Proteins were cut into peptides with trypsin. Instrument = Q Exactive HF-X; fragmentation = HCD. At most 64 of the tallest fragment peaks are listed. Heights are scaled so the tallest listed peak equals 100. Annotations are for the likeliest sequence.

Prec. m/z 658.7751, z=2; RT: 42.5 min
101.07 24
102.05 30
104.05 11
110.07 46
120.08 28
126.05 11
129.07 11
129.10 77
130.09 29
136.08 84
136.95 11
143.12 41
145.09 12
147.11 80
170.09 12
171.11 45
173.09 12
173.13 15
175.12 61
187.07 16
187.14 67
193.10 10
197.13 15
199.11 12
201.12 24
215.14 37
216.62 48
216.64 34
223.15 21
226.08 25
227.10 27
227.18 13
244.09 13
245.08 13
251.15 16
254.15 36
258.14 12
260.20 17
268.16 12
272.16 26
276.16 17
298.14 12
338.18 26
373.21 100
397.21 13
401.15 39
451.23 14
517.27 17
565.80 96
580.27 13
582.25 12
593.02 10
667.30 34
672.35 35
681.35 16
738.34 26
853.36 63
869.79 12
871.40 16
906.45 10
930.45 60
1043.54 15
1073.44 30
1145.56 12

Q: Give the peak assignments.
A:
102.05: a(1)
120.08: imm(F)
136.08: imm(Y)
175.12: y(1)
226.08: b(2)-H2O
244.09: b(2)
451.23: y(3)
580.27: y(4)
667.30: y(5)
738.34: y(6)
853.36: y(7)
1073.44: y(9)

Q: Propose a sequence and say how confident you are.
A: ENGYDASEFER (firm)

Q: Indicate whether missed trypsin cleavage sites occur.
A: Count: 0.

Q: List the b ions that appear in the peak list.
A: b2.

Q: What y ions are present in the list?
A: y1, y3, y4, y5, y6, y7 and y9.

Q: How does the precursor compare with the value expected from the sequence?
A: Error in ppm: +3.0 (calculated m/z 658.7731).